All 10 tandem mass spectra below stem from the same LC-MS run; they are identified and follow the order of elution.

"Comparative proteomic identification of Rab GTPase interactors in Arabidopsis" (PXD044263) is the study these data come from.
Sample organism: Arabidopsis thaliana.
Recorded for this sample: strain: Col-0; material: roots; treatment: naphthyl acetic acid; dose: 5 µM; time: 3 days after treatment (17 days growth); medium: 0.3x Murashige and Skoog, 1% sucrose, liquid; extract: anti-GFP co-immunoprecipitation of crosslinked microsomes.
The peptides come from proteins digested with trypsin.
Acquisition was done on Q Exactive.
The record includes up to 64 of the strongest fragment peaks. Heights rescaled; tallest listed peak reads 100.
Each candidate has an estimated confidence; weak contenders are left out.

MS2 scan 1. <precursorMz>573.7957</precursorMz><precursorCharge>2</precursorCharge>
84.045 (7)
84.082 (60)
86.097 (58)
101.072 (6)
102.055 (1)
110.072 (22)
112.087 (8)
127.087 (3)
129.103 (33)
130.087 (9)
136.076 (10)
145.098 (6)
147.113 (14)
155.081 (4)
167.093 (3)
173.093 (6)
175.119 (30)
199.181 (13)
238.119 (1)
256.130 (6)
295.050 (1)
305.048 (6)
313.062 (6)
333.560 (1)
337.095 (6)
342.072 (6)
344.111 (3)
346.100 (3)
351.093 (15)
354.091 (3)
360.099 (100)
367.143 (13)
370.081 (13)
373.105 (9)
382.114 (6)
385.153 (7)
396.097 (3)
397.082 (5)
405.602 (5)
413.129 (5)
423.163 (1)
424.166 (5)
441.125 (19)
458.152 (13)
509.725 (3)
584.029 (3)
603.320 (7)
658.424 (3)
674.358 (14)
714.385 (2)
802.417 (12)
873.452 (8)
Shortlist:
#1 ATTAQANSLNR [high]
Fragment assignments: 175.12 is y1 | 603.32 is y5 | 674.36 is y6 | 802.42 is y7 | 873.45 is y8 | 173.09 is b2 | 155.08 is b2-H2O | 256.13 is b3-H2O | 145.10 is a2 | 84.05 is imm. Q-NH3 | 86.10 is imm. L/I | 101.07 is imm. Q | 112.09 is imm. R-NH3

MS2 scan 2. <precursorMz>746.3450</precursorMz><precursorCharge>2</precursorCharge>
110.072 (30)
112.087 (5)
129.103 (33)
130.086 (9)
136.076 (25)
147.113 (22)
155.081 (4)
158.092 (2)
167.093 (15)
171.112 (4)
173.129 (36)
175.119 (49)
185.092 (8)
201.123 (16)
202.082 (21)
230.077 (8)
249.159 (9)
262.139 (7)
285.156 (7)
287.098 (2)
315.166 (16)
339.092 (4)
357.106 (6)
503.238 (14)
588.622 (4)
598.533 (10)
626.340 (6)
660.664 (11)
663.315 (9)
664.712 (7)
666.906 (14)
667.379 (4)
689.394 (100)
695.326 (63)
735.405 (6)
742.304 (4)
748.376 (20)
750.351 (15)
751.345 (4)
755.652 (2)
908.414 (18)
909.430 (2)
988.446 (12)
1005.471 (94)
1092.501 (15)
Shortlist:
#1 LGNDSPGTSYSTHR [high]
Fragment assignments: 175.12 is y1 | 663.32 is y5 | 750.35 is y6 | 908.41 is y8 | 1005.47 is y9 | 503.24 is y9++ | 1092.50 is y10 | 171.11 is b2 | 285.16 is b3 | 158.09 is y1-NH3 | 988.45 is y9-NH3 | 287.10 is internal GND | 110.07 is imm. H | 112.09 is imm. R-NH3 | 136.08 is imm. Y

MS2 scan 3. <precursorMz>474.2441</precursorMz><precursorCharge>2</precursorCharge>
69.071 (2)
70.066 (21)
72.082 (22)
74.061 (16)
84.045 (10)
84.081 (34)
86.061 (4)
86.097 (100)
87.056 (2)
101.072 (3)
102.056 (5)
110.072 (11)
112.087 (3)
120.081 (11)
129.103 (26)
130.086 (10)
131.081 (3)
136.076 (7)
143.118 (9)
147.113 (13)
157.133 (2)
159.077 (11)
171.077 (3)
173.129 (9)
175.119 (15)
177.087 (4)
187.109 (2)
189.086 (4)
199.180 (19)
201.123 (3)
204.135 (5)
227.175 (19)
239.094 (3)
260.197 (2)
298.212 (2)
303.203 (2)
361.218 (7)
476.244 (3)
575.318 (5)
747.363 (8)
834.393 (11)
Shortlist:
#1 ISGDVDVSR [high]
Fragment assignments: 175.12 is y1 | 361.22 is y3 | 476.24 is y4 | 575.32 is y5 | 747.36 is y7 | 834.39 is y8 | 201.12 is b2 | 173.13 is a2 | 187.11 is internal VS | 72.08 is imm. V | 86.10 is imm. L/I | 112.09 is imm. R-NH3

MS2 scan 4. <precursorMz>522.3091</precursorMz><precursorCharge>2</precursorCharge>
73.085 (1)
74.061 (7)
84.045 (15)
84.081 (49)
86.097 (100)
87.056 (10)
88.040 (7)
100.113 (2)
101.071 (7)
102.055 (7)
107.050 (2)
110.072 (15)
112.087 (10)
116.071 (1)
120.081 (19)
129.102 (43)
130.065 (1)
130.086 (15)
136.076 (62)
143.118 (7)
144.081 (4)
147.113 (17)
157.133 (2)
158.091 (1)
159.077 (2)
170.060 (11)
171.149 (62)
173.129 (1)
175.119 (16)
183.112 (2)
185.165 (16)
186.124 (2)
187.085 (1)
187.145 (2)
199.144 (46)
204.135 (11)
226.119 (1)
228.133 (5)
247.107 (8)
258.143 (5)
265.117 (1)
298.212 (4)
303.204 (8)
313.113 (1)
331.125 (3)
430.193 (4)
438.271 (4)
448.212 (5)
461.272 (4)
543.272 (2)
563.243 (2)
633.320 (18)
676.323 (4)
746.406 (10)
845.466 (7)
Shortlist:
#1 VVVIGDSAVGK [high]
Fragment assignments: 147.11 is y1 | 204.14 is y2 | 303.20 is y3 | 461.27 is y5 | 633.32 is y7 | 746.41 is y8 | 845.47 is y9 | 199.14 is b2 | 298.21 is b3 | 129.10 is y1-H2O | 130.09 is y1-NH3 | 186.12 is y2-H2O | 171.15 is a2 | 159.08 is internal SA | 228.13 is internal AVG | 258.14 is internal SAV | 331.13 is internal GDSA | 84.08 is imm. K-NH3 | 86.10 is imm. L/I | 88.04 is imm. D

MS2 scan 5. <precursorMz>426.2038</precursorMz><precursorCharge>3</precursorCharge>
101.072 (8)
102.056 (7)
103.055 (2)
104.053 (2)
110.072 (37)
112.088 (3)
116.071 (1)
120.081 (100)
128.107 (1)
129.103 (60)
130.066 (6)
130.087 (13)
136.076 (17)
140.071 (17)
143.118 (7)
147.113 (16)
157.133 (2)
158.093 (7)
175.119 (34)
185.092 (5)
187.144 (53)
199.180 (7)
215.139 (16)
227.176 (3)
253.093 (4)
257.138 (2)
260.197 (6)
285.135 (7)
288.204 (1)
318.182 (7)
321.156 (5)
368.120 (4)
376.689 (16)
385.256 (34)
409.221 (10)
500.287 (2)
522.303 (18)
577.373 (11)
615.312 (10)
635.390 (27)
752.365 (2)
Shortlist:
#1 ETFFHDDPLR [high]
Fragment assignments: 175.12 is y1 | 288.20 is y2 | 385.26 is y3 | 500.29 is y4 | 615.31 is y5 | 752.37 is y6 | 376.69 is y6++ | 158.09 is y1-NH3 | 102.06 is a1 | 253.09 is internal HD | 257.14 is internal FH-CO | 285.14 is internal FH | 368.12 is internal HDD | 110.07 is imm. H | 112.09 is imm. R-NH3 | 120.08 is imm. F

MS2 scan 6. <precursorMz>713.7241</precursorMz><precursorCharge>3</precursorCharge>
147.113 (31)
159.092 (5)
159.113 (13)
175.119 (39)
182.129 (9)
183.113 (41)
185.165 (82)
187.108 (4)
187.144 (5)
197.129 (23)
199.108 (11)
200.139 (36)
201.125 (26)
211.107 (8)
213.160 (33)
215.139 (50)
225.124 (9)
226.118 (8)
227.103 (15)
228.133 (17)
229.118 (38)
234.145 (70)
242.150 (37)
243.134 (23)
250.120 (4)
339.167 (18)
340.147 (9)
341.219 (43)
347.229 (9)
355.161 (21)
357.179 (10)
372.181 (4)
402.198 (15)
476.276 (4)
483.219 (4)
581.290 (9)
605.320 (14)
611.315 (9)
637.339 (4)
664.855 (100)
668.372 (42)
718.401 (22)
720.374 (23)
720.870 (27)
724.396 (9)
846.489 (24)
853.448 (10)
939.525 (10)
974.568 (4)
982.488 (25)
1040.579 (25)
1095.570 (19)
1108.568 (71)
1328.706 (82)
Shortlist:
#1 VLQVEIEPEQQKLEEISK [high]
Fragment assignments: 147.11 is y1 | 234.15 is y2 | 347.23 is y3 | 476.28 is y4 | 605.32 is y5 | 718.40 is y6 | 846.49 is y7 | 1328.71 is y11 | 664.86 is y11++ | 213.16 is b2 | 341.22 is b3 | 720.37 is y12-H2O++ | 720.87 is y12-NH3++ | 185.17 is a2 | 183.11 is internal IS-H2O | 199.11 is internal EP-CO | 200.14 is internal QV-CO | 201.13 is internal IS | 211.11 is internal VE-H2O | 215.14 is internal EI-CO | 225.12 is internal EI-H2O | 227.10 is internal EP | 228.13 is internal QV | 229.12 is internal VE | 242.15 is internal LQ | 243.13 is internal EI | 339.17 is internal QVE-H2O | 355.16 is internal PEQ | 357.18 is internal QVE | 483.22 is internal PEQQ | 611.32 is internal PEQQK | 724.40 is internal PEQQKL

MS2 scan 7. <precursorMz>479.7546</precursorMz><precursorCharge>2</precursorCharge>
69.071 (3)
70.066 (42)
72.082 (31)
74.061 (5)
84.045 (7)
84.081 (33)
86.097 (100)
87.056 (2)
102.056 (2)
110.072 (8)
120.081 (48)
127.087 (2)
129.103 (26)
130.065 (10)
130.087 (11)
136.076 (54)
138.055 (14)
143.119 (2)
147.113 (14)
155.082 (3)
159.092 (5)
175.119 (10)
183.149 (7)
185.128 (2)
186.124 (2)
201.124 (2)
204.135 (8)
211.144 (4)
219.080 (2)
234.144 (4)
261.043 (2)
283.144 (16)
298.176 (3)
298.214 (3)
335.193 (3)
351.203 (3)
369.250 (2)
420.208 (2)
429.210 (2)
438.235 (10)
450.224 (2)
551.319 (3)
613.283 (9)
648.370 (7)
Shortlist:
#1 YFPLSFGK [high]
Fragment assignments: 147.11 is y1 | 204.14 is y2 | 351.20 is y3 | 438.24 is y4 | 551.32 is y5 | 648.37 is y6 | 129.10 is y1-H2O | 130.09 is y1-NH3 | 186.12 is y2-H2O | 283.14 is a2 | 183.15 is internal PL-CO | 201.12 is internal LS | 211.14 is internal PL | 298.18 is internal PLS | 70.07 is imm. P | 84.08 is imm. K-NH3 | 86.10 is imm. L/I | 120.08 is imm. F | 136.08 is imm. Y

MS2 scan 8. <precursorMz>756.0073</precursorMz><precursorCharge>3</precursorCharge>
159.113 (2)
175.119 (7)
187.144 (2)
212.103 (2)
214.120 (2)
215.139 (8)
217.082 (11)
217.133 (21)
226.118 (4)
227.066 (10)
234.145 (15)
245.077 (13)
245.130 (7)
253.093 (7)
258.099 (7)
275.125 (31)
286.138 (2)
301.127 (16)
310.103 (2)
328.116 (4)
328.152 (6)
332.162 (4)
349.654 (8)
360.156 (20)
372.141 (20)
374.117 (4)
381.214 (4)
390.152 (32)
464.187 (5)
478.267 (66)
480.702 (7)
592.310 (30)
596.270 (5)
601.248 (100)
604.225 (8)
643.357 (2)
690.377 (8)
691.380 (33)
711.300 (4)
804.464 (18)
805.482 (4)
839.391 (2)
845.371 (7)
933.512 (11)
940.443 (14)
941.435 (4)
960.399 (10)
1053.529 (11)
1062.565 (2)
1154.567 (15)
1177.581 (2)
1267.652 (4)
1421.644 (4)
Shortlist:
#1 HHDPNPFDEDEEIVNPFSK [high]
Fragment assignments: 234.15 is y2 | 381.21 is y3 | 478.27 is y4 | 592.31 is y5 | 691.38 is y6 | 804.46 is y7 | 933.51 is y8 | 1177.58 is y10 | 1421.64 is y12 | 275.13 is b2 | 390.15 is b3 | 601.25 is b5 | 301.13 is b5++ | 349.65 is b6++ | 845.37 is b7 | 960.40 is b8 | 480.70 is b8++ | 372.14 is b3-H2O | 212.10 is internal PN | 214.12 is internal VN | 217.08 is internal DE-CO | 217.13 is internal PF-CO | 227.07 is internal DE-H2O | 245.08 is internal DE | 245.13 is internal PF | 253.09 is internal HD | 332.16 is internal PFS | 360.16 is internal PFD | 464.19 is internal HDPN | 604.23 is internal PFDED

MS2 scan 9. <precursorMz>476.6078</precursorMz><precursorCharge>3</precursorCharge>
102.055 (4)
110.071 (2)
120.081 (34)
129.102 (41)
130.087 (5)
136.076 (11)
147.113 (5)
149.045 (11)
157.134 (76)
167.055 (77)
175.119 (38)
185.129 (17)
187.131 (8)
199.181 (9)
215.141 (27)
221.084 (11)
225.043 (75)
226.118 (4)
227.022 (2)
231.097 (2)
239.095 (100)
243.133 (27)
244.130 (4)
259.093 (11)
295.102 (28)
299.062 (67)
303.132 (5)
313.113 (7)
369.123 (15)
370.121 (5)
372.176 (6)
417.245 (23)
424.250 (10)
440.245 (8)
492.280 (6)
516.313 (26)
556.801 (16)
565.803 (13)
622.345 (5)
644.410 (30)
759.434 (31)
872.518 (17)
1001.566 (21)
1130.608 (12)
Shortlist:
#1 ALIEELDKVIER [high]
Fragment assignments: 175.12 is y1 | 417.25 is y3 | 516.31 is y4 | 644.41 is y5 | 759.43 is y6 | 872.52 is y7 | 1001.57 is y8 | 1130.61 is y9 | 565.80 is y9++ | 622.35 is y10++ | 185.13 is b2 | 492.28 is y8-H2O++ | 556.80 is y9-H2O++ | 157.13 is a2 | 372.18 is internal IEE | 102.06 is imm. E

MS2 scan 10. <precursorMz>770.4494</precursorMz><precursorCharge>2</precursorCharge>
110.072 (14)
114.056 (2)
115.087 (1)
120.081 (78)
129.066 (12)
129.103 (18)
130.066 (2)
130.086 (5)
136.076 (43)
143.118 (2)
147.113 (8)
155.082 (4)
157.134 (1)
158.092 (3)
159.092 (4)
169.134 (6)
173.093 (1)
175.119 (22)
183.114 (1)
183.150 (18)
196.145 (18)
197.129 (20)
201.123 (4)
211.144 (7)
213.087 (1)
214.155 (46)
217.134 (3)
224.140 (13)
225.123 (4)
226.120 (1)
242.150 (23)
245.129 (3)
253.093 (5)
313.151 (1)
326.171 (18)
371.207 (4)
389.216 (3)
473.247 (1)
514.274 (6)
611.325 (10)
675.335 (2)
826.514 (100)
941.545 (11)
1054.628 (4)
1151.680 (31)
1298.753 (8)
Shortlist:
#1 QIFPLDPSQILLR [high]
Fragment assignments: 175.12 is y1 | 826.51 is y7 | 941.55 is y8 | 1054.63 is y9 | 1151.68 is y10 | 1298.75 is y11 | 242.15 is b2 | 389.22 is b3 | 158.09 is y1-NH3 | 224.14 is b2-H2O | 225.12 is b2-NH3 | 371.21 is b3-H2O | 214.16 is a2 | 183.15 is internal PL-CO | 211.14 is internal PL | 213.09 is internal DP | 217.13 is internal FP-CO | 245.13 is internal FP | 313.15 is internal PSQ | 326.17 is internal PLD | 120.08 is imm. F